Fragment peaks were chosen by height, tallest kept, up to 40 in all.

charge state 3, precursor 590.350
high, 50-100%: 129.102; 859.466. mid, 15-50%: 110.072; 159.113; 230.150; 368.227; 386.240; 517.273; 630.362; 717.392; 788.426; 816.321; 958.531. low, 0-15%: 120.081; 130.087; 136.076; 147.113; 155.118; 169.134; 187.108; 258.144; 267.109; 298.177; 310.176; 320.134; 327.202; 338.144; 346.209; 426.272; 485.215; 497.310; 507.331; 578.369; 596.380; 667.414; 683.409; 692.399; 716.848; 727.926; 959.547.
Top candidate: SVKAPVTKVAASIGNAQK [confident, 99%]
PTMs: none | Theoretical neutral mass: 1768.0207 Da | Protein: PDZ and LIM domain protein 1 (PDLIM1, O00151) | Residues: 239-256 | Measured neutral mass: 1768.028 Da | Order not shown by the fragments: S1-V2, P5-T7, G14-N15, A16-Q17
What each peak is: 129.10 = y1-H2O | 859.47 = y9 | 159.11 = a2 | 386.24 = b4 | 517.27 = y5 | 788.43 = y8 | 717.39 = y7 | 958.53 = y10 | 368.23 = b4-H2O | 630.36 = y6 | 230.15 = TK internal | 426.27 = PVTK internal | 692.40 = y14^2+ | 727.93 = y15^2+ | 147.11 = y1 | 130.09 = y1-NH3 | 596.38 = PVTKVA internal | 683.41 = b7 | 298.18 = b3-NH3 | 258.14 = y2-NH3 | 346.21 = y3 | 187.11 = b2

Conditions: organism=Homo sapiens. Digested with trypsin. The spectra were recorded with HCD fragmentation.